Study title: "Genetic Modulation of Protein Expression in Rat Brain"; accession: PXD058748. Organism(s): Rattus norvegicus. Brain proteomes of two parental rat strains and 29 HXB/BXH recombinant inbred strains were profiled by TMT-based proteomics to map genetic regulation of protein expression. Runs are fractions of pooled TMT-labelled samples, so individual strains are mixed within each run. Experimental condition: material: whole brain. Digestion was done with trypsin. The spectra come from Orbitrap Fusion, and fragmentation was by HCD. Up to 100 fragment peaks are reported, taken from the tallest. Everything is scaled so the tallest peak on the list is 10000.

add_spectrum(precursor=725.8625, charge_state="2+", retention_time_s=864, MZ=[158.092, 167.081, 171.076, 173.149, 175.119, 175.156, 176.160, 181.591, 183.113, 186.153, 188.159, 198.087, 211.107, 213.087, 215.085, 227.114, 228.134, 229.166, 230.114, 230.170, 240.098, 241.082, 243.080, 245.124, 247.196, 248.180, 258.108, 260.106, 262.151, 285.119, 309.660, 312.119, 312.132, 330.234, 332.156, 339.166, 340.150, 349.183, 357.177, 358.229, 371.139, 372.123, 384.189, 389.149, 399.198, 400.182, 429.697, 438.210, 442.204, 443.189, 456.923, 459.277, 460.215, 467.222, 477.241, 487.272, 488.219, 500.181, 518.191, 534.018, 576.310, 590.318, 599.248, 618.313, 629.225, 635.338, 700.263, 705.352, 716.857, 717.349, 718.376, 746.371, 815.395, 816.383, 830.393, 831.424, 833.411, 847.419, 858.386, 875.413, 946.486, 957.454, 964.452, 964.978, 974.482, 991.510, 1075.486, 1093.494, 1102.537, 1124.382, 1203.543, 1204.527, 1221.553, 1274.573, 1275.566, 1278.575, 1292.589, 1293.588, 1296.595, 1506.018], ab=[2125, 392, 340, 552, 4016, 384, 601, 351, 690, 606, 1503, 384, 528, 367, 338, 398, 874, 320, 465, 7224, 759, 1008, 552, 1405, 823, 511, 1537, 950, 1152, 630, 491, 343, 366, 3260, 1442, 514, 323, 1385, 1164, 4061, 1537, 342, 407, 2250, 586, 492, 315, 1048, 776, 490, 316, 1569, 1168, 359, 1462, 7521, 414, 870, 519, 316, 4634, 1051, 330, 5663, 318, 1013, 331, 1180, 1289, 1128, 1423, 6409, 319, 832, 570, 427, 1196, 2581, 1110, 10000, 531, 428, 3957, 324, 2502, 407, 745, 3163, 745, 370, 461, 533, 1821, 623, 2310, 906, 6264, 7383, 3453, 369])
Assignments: y1 at 175.119 | y2 at 262.151 | y3 at 349.183 | y4 at 477.241 | y5 at 576.310 | y6 at 705.352 | y7 at 833.411 | y8 at 964.452 | y9 at 1093.494 | b1 at 358.229 | b2 at 487.272 | b3 at 618.313 | b4 at 746.371 | b5 at 875.413 | b6 at 974.482 | b7 at 1102.537 | y1-NH3 at 158.092 | y2-NH3 at 245.124 | y3-NH3 at 332.156 | y4-NH3 at 460.215 | y7-H2O at 815.395 | y7-NH3 at 816.383 | y9-H2O at 1075.486 | b5-NH3 at 858.386 | b6-NH3 at 957.454 | a1 at 330.234 | a2 at 459.277 | a3 at 590.318 | a4 at 718.376 | a5 at 847.419 | a6 at 946.486 | prec-H2O^2 at 716.857 | prec-NH3^2 at 717.349 | int. VQ at 228.134 | int. QE-CO at 230.114 | int. QE-H2O at 240.098 | int. QE at 258.108 | int. MQ at 260.106 | int. QEV-H2O at 339.166 | int. QEV at 357.177 | int. EMQ-H2O at 371.139 | int. EMQ at 389.149 | int. MQEV at 488.219 | int. EMQE at 518.191 | intact tag at 230.170
Best match: [TMT6plex]-QEMQEVQSSR, 99%
Chemical formula: C55[13C]4H100N17[15N]O22S
Calculated monoisotopic mass: 1449.7085 Da
Precursor mass error: +1.4 ppm
Intensity explained: 68%
Organism: Rattus norvegicus
Residues the ladder does not order: none